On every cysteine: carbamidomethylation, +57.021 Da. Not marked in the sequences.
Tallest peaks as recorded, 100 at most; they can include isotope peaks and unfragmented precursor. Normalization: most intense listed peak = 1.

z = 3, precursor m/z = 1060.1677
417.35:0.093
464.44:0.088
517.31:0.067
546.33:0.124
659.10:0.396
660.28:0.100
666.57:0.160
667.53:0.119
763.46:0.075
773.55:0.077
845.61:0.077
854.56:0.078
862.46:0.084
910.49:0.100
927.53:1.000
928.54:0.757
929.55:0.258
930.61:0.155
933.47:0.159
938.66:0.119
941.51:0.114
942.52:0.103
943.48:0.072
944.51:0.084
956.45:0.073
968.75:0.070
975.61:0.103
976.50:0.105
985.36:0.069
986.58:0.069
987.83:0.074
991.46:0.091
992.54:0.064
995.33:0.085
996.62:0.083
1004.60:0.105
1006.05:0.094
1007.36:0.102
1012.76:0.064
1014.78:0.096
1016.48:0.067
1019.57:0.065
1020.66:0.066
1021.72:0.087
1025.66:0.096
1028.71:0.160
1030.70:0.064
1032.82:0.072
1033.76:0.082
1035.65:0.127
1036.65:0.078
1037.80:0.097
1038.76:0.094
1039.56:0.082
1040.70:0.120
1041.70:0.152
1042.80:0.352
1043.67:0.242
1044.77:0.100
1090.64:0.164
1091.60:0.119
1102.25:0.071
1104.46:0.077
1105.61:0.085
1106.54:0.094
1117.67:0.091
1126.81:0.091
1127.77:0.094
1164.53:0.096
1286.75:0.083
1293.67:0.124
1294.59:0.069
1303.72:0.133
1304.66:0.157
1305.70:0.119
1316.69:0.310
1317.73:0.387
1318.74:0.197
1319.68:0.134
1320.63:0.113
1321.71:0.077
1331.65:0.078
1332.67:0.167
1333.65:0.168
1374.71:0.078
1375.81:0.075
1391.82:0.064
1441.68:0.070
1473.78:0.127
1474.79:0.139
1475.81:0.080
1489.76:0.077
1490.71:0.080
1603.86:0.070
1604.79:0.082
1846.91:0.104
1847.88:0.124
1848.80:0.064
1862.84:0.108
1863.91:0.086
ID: VAAGAGASNYINTIAVEDEP(ox)EYPGNLELER
Estimated confidence: speculative
Also possible: n/a
What each peak is: 417.35 = y3; 546.33 = y4; 773.55 = y6; 927.53 = y8; 464.44 = y8++; 1090.64 = y9; 1332.67 = y11; 938.66 = y16++; 995.33 = y17++; 862.46 = b10; 975.61 = b11; 1303.72 = b14; 1374.71 = b15; 1473.78 = b16; 1846.91 = b19; 1126.81 = b22++; 1316.69 = b26++; 910.49 = y8-NH3; 1286.75 = b14-NH3; 1117.67 = b22-H2O++; 928.54 = y8 13C; 1091.60 = y9 13C; 1333.65 = y11 13C; 1375.81 = b15 13C; 1474.79 = b16 13C; 1847.88 = b19 13C

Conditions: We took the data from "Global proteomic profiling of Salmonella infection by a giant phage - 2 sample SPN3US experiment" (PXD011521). Enzyme: trypsin. Mass spectrometer used: LTQ Orbitrap Velos. Fragment m/z values are accurate only to about 0.5.